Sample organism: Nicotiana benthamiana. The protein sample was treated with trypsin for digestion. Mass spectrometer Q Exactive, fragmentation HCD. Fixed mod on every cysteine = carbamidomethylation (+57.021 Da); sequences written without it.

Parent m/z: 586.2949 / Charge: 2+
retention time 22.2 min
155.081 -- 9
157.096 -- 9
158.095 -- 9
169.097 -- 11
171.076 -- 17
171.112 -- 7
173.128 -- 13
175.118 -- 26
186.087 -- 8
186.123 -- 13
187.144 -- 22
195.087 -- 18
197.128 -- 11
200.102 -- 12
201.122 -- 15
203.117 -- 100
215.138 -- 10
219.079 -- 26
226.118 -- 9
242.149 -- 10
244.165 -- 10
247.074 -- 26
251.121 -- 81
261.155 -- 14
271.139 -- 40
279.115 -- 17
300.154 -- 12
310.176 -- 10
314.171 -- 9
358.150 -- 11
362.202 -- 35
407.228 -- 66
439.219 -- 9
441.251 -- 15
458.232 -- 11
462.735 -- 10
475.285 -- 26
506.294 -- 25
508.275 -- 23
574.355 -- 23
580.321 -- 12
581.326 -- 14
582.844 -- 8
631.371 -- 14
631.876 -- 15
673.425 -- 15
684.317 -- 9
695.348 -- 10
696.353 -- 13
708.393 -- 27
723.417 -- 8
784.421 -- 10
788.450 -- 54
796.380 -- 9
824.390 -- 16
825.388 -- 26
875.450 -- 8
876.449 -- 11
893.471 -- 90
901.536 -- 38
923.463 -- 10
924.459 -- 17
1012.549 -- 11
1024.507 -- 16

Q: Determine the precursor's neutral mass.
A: Applying (m/z − 1.00728) × 2 yields 1170.575 Da.

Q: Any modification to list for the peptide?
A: No, none.

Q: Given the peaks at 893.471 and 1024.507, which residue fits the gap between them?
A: Between the peaks lies a gap of 131.036, matching methionine (M), for which the residue mass is 131.040.

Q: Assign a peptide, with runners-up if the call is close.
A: FMGQTVTPYK
Reliability: high

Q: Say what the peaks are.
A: a2+ at 251.121 | b2+ at 279.115 | y2+ at 310.176 | y3+ at 407.228 | y4+ at 508.275 | y6+ at 708.393 | y8-H2O+ at 875.450 | y8-NH3+ at 876.449 | y8+ at 893.471 | y9+ at 1024.507
Probable co-eluting peptide: AAQLDVVITNK/2 at m/z 586.34, with y2+ at 261.155 | b3+ at 271.139 | y3+ at 362.202 | y4+ at 475.285 | y5+ at 574.355 | y6+ at 673.425 | y7+ at 788.450 | y8+ at 901.536